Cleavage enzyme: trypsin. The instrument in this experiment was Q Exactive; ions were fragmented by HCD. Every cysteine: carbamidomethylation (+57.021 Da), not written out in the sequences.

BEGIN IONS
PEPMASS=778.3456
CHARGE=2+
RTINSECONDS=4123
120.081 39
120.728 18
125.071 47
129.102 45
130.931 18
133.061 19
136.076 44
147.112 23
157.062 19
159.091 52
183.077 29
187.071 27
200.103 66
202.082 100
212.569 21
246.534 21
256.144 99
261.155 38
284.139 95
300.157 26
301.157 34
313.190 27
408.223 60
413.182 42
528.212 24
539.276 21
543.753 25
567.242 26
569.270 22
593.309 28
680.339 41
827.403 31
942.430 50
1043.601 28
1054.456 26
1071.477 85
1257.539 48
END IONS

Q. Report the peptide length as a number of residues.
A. 13 residues long.

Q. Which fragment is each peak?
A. Imm-F (120.081) | y1-H2O (129.102) | y1 (147.112) | Imm-W (159.091) | b2 (202.082) | PW-CO internal (256.144) | y2 (261.155) | PW internal (284.139) | y3 (408.223) | PWE internal (413.182) | y5 (593.309) | y6 (680.339) | y7 (827.403) | y8 (942.430) | y9-NH3 (1054.456) | y9 (1071.477) | y10 (1257.539)

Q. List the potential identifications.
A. SNPWEDFSGQFNK
Chance of being right: 99%
Close rivals: none close

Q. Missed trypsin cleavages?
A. None.

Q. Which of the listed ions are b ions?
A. b2.

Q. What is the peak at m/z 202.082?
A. Peak m/z 202.082 -> b2: the first 2 residues (SN), charge 1+.

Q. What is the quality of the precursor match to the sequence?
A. Theory gives m/z 778.3442; the error is then +1.8 ppm.